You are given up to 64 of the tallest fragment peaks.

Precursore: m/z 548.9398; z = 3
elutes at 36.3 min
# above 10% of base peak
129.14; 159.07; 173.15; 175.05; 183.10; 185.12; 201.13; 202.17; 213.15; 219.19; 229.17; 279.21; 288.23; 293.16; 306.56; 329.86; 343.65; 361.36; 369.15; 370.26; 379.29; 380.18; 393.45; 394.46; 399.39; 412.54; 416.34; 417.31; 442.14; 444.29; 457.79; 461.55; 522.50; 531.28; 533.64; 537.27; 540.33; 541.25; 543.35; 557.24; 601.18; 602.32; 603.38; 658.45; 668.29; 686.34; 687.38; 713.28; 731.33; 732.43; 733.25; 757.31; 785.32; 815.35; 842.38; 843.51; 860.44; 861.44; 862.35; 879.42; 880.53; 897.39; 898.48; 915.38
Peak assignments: y1 +R at 175.05; y2 +L at 288.23; y3 +Q at 416.34; y4 +W at 602.32; y5 +E at 731.33; y6 +E at 860.44; b1 +(fo)-R at 185.12; b4 +KED at 557.24; b4 2+ at 279.21; b5 +E at 686.34; b5 2+ at 343.65; b6 +V at 785.32; b6 2+ at 393.45; b7 2+ +E at 457.79; b8 2+ +E at 522.50; b5-H2O at 668.29; immonium W at 159.07; y3 iso1 at 417.31; y4 iso1 at 603.38; b5 iso1 at 687.38; y5 iso1 at 732.43; y6 iso1 at 861.44
Likeliest peptide: (fo)-RKEDEVEEWQLR (probable, 85%)
Monoisotopic mass: 1643.7903 Da; Intensity explained: 47%; Bond coverage: 9 of 11; Observed mass: 1643.798 Da; Residues whose order the peaks leave open: K2-D4

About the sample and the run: Derived from Sus scrofa domesticus. The protease used was trypsin. Fragmentation = HCD. Low-resolution MS/MS; allow 0.5 m/z on fragment masses.